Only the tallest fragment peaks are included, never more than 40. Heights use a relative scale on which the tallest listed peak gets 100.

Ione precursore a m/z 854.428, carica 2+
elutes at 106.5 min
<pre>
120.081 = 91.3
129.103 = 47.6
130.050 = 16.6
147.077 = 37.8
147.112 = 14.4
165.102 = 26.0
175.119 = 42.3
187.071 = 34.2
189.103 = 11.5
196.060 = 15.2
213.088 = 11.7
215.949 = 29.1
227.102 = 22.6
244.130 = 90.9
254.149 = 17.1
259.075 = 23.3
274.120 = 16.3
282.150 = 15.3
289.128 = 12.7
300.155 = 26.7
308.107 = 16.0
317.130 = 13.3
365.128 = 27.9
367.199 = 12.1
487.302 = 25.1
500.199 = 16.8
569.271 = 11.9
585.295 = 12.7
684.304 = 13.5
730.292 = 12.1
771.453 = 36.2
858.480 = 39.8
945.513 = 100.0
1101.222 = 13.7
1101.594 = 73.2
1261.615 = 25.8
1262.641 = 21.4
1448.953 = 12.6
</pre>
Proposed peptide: EGIFC[+57.0215]GVSSGGAVAGAIR (prob. 0.99)
Backbone bonds with an ion: 8 of 17
Neutral mass: 1706.841 Da
Order taken from the database: E1-G2, F4-C5, G6-V7, G10-V13, A14-I17
Ions assigned:
mz,ion
175.119,y1
487.302,y5
771.453,y9
858.480,y10
945.513,y11
1101.594,y13
187.071,b2
300.155,b3
244.130,int(GVS)
308.107,int(FC[+57.0215])
317.130,int(C[+57.0215]GV)
365.128,int(FC[+57.0215]G)
120.081,immonium F

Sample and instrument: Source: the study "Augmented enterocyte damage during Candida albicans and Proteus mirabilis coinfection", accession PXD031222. The study covers Candida albicans and Proteus mirabilis HI4320. Experimental condition: strain: HI4320; medium: KBM cell culture medium; treatment: none (unconditioned medium); time: 5 h. Proteolytic enzyme: trypsin. Measurements were performed with Q Exactive HF as the instrument.